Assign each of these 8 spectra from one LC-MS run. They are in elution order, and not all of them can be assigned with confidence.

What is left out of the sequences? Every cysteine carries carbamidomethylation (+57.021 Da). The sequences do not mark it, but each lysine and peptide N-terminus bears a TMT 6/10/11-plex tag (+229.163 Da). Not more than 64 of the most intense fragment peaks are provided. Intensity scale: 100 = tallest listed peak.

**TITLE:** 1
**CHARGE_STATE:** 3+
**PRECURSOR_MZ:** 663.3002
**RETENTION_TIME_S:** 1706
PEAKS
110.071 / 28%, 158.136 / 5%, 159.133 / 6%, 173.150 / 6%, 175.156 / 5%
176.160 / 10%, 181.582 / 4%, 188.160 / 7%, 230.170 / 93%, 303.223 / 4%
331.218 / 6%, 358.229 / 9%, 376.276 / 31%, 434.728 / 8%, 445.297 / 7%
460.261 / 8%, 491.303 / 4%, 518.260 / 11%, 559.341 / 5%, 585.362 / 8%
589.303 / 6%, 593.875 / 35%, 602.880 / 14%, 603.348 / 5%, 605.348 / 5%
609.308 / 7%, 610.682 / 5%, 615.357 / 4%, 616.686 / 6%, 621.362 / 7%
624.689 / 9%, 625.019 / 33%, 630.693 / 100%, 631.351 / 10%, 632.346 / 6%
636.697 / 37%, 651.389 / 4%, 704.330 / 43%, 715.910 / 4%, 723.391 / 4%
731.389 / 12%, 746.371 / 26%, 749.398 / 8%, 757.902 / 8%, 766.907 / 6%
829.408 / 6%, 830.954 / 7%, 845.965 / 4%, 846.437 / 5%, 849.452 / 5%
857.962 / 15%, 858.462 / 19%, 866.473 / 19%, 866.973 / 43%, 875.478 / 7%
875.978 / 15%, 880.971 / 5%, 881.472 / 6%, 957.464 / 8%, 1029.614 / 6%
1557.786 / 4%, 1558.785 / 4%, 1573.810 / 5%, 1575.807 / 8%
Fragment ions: 376.276: y1 | 491.303: y2 | 605.348: y3 | 358.229: b1 | 518.260: b2 | 746.371: b4 | 731.389: y5-H3PO4 | 434.728: y6-H3PO4++ | 829.408: b5-CH4SO | 957.464: b6-CH4SO | 603.348: a3 | 110.071: imm H | 230.170: whole tag
Interpretation: QCIDM[+15.9949]QHS[+79.9663]GNDK via the M+1 peak 0.99
Calculated monoisotopic mass: 1985.8742 Da
Taxon: Plasmodium falciparum

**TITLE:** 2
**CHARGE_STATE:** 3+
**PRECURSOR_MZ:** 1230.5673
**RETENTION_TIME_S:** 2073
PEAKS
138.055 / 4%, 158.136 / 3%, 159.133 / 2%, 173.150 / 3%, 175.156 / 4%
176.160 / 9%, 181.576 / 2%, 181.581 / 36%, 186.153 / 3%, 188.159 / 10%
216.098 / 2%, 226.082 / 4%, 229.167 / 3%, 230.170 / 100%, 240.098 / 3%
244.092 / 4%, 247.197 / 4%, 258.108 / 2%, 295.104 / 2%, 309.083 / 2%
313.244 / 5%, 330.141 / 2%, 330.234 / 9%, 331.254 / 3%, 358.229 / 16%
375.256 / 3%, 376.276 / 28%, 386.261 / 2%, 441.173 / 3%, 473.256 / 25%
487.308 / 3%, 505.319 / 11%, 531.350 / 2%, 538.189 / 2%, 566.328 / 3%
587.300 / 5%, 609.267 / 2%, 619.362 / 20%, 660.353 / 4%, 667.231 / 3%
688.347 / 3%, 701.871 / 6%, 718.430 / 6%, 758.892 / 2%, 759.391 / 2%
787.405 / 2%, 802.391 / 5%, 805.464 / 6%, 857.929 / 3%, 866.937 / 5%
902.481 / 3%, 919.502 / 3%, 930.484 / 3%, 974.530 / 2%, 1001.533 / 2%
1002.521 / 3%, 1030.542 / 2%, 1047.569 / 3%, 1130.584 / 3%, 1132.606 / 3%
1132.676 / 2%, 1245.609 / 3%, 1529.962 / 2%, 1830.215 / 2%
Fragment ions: 376.276: y1 | 505.319: y2 | 619.362: y3 | 718.430: y4 | 805.464: y5 | 919.502: y6 | 1047.569: y7 | 358.229: b1 | 473.256: b2 | 587.300: b3 | 688.347: b4 | 802.391: b5 | 701.871: b8++ | 758.892: b9++ | 487.308: y2-H2O | 902.481: y6-NH3 | 1030.542: y7-NH3 | 857.929: b11-NH3++ | 330.234: a1 | 660.353: a4 | 330.141: internal NTN | 230.170: whole tag | 759.391: b9++ isotope
Interpretation: QDNTNKQDNTNEQDNT[+79.9663]NEQNSVNEK via the M+1 peak 0.45; alternatively QDNTNKQDNT[+79.9663]NEQDNTNEQNSVNEK via the M+1 peak 0.25; alternatively QDNTNKQDNT[+79.9663]N[+0.9840]EQDNTNEQNSVNEK 0.15; alternatively QDNTNKQDN[+0.9840]T[+79.9663]NEQDNTNEQNSVNEK 0.05
Taxon: Plasmodium falciparum

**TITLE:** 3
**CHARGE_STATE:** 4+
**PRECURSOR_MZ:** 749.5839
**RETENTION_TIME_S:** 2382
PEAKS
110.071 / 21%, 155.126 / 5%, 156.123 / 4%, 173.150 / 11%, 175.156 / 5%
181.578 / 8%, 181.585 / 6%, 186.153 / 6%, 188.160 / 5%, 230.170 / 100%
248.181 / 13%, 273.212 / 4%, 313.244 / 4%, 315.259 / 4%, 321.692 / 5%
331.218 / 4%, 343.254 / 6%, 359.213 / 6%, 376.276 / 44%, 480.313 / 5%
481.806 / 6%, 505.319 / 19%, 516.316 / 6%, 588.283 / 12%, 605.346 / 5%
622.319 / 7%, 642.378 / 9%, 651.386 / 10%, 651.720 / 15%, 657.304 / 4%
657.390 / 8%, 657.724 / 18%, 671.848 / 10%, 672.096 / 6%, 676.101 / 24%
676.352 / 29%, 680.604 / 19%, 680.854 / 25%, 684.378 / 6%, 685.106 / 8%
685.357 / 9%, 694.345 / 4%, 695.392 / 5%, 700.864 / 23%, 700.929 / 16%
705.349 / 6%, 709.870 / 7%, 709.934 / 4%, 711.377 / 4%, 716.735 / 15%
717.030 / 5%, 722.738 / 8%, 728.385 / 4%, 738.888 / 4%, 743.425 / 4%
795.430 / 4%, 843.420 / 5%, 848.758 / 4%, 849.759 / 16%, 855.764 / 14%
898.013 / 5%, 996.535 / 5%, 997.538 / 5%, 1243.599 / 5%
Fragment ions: 376.276: y1 | 505.319: y2 | 642.378: y3 | 321.692: y3++ | 743.425: y4 | 343.254: b1 | 480.313: b2 | 795.430: b5 | 315.259: a1 | 110.071: imm H | 230.170: whole tag
Interpretation: IHNSNVSEHEGGS[+79.9663]SNM[+15.9949]DMTHEK via the M+1 peak 0.25; alternatively IHNSNVSEHEGGSS[+79.9663]NM[+15.9949]DMTHEK via the M+1 peak 0.25; alternatively IHNSNVSEHEGGS[+79.9663]SNMDM[+15.9949]THEK via the M+1 peak 0.20; alternatively IHNSNVS[+79.9663]EHEGGSSNM[+15.9949]DMTHEK via the M+1 peak 0.20
The peaks do not settle the modification site.
Taxon: Plasmodium falciparum

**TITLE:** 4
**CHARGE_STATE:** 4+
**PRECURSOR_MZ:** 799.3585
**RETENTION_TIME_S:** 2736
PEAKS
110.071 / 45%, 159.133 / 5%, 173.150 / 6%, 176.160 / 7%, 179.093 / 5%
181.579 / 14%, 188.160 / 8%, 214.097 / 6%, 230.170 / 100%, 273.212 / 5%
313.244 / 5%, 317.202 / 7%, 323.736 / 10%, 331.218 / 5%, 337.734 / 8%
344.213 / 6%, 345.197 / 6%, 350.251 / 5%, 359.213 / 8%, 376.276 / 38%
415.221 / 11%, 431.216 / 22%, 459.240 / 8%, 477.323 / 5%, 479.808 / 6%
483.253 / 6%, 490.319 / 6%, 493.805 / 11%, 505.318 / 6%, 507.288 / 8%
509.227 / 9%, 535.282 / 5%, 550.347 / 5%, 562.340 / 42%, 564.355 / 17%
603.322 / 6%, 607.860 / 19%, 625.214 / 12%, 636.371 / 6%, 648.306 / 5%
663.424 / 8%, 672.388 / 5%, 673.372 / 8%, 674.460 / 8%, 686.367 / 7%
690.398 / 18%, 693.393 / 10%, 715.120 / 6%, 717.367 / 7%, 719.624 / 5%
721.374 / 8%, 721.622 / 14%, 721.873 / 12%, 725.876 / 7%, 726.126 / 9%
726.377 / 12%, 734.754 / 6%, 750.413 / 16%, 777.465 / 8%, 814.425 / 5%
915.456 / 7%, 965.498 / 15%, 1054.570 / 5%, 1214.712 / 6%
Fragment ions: 376.276: y1 | 505.318: y2 | 562.340: y3 | 690.398: y4 | 317.202: b1 | 674.460: b2 | 337.734: b2++ | 493.805: b5++ | 550.347: b6++ | 1214.712: b7 | 607.860: b7++ | 636.371: b8++ | 693.393: b9++ | 750.413: b10++ | 672.388: y4-H2O | 673.372: y4-NH3 | 110.071: imm H | 230.170: whole tag
Interpretation: SKPSQLDGNNHS[+79.9663]ETS[+79.9663]S[+79.9663]HQGEK 0.35; alternatively SKPSQLDGNNHS[+79.9663]ET[+79.9663]S[+79.9663]SHQGEK 0.25; alternatively SKPSQLDGNNHSET[+79.9663]S[+79.9663]S[+79.9663]HQGEK 0.20; alternatively SKPSQLDGNNHS[+79.9663]ET[+79.9663]SS[+79.9663]HQGEK 0.15
The peaks do not settle the modification site.
Taxon: Plasmodium falciparum

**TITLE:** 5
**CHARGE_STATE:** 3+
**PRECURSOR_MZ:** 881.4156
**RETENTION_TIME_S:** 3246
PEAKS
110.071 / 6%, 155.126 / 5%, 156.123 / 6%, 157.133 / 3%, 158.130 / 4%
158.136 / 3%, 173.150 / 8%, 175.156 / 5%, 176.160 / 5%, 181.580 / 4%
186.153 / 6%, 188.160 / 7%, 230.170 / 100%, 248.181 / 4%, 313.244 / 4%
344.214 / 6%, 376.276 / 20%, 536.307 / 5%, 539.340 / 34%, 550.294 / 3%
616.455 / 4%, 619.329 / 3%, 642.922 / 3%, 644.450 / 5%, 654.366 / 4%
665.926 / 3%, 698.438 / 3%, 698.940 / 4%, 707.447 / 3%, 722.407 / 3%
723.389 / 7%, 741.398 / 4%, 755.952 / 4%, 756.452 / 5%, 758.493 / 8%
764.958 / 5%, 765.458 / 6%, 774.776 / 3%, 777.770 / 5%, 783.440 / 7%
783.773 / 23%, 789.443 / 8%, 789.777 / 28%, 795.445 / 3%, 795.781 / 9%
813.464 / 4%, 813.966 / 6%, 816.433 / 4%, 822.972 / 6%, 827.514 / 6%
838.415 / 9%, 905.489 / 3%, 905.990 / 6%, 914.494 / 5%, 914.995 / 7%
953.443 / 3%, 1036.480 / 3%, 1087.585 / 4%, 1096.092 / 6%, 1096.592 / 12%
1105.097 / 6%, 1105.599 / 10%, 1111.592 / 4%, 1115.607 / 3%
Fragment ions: none
Interpretation: no reliable match

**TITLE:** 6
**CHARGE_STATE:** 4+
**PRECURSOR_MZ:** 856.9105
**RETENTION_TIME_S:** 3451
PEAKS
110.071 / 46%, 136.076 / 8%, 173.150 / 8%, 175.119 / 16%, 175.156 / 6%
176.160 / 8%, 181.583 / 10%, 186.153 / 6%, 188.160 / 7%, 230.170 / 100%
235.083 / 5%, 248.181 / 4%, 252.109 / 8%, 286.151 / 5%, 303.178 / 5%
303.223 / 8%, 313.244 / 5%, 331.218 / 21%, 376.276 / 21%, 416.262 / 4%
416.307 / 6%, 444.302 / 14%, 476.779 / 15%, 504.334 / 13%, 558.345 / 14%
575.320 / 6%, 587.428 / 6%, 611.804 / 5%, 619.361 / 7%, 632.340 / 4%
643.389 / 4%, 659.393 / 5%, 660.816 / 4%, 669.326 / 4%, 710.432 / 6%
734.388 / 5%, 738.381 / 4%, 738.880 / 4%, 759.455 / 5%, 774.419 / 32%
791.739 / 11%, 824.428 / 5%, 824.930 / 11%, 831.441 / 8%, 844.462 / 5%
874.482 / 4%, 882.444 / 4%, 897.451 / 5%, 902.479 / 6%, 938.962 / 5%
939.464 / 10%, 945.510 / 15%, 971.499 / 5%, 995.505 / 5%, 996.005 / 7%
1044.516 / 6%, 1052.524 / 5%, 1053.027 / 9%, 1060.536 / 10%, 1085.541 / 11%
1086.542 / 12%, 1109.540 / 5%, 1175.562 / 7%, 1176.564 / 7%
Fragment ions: 175.119: y1 | 303.178: y2 | 416.262: y3 | 643.389: y5 | 844.462: y7 | 945.510: y8 | 1060.536: y9 | 1175.562: y10 | 824.428: y12++ | 938.962: y14++ | 995.505: y15++ | 1052.524: y16++ | 331.218: b1 | 444.302: b2 | 558.345: b3 | 659.393: b4 | 774.419: b5 | 831.441: b6 | 902.479: b7 | 286.151: y2-NH3 | 971.499: b8-H3PO4 | 1085.541: b9-H3PO4 | 611.804: b10-H3PO4++ | 303.223: a1 | 416.307: a2 | 874.482: a7 | 252.109: internal NH | 110.071: imm H | 230.170: whole tag | 824.930: y12++ isotope | 939.464: y14++ isotope | 996.005: y15++ isotope | 1053.027: y16++ isotope | 1086.542: b9-H3PO4 isotope | 1176.564: y10 isotope
Interpretation: TINTN[+0.9840]GAS[+79.9663]NHNINDKDDDTSNNLIQR via the M+1 peak 0.90
Calculated monoisotopic mass: 3422.6105 Da
Taxon: Plasmodium falciparum

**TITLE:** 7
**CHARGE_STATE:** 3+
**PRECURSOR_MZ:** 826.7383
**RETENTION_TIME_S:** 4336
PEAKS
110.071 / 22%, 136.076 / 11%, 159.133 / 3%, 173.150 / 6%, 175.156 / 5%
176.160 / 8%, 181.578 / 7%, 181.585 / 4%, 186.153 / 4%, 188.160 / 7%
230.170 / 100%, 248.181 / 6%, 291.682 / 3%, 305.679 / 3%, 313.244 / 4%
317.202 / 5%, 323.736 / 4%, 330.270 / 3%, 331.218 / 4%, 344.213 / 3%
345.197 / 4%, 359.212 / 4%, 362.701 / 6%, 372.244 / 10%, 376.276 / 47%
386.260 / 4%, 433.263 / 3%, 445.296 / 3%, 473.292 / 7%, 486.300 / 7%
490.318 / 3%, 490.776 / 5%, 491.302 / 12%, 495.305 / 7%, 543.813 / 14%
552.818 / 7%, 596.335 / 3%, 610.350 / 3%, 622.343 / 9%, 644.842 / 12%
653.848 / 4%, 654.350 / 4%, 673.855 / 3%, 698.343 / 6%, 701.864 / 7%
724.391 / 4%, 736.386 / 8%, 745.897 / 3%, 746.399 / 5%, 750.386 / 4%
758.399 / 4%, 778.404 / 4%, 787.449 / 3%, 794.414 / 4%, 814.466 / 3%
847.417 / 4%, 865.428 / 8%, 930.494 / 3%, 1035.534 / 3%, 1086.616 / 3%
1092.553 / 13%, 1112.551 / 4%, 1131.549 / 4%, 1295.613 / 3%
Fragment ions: 376.276: y1 | 491.302: y2 | 622.343: y3 | 736.386: y4 | 865.428: y5 | 1035.534: y7 | 1092.553: y8 | 317.202: b1 | 495.305: b5++ | 552.818: b6++ | 473.292: y2-H2O | 847.417: y5-H2O | 372.244: b3-H2O++ | 486.300: b5-H2O++ | 1086.616: b6-H2O | 543.813: b6-H2O++ | 644.842: b8-H3PO4++ | 701.864: b10-H3PO4++ | 758.399: b11-H3PO4++ | 230.170: whole tag
Interpretation: SKSLDDS[+79.9663]N[+0.9840]GGIENMDK 0.90
Calculated monoisotopic mass: 2477.1965 Da
Taxon: Plasmodium falciparum

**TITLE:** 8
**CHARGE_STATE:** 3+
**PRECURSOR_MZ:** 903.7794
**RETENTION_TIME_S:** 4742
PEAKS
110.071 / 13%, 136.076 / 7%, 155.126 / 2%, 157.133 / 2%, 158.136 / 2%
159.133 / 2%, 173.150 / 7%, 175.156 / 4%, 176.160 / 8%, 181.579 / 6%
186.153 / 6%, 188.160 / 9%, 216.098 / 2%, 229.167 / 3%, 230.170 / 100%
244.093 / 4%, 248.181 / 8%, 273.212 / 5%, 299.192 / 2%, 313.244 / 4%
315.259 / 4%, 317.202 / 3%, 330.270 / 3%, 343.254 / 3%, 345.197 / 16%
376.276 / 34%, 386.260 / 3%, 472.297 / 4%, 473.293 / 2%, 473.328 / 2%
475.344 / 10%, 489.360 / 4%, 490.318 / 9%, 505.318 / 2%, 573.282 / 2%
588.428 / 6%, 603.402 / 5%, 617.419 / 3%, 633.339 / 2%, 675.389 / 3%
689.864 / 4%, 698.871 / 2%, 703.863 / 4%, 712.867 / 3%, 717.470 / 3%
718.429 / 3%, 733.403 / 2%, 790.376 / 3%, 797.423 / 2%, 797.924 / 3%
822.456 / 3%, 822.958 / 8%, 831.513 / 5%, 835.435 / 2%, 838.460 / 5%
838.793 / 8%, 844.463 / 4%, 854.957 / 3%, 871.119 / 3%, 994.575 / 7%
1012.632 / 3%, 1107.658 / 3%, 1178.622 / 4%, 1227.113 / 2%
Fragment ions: 376.276: y1 | 490.318: y2 | 343.254: b1 | 472.297: b2 | 675.389: b7++ | 797.423: b9++ | 473.293: y2-NH3 | 315.259: a1 | 136.076: imm Y | 230.170: whole tag | 797.924: b9++ isotope
Interpretation: IEYEKLDEDQSES[+79.9663]NNK via the M+1 peak 0.45; alternatively IEYEKLDEDQS[+79.9663]ESNNK via the M+1 peak 0.30; alternatively none of these 0.25
The peaks do not settle the modification site.

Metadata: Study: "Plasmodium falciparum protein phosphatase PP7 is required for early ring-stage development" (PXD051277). Species sampled: Plasmodium falciparum 3D7. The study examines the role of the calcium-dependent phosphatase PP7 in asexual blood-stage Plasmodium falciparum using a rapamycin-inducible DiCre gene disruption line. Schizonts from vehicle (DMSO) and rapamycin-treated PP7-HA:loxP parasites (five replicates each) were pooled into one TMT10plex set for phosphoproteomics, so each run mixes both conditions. The sample: strain: 3D7 DiCre PP7-HA:loxP; material: schizonts (saponin-lysed parasite pellet); medium: RPMI 1640 with Albumax II in human erythrocytes; extract: SMOAC phosphopeptide enrichment, basic reversed-phase fractionation; tmt channels: vehicle (DMSO) vs rapamycin-induced PP7 disruption, 5 each; fraction: fraction 4. enzyme=trypsin. Acquisition details: instrument Orbitrap Eclipse, fragmentation HCD.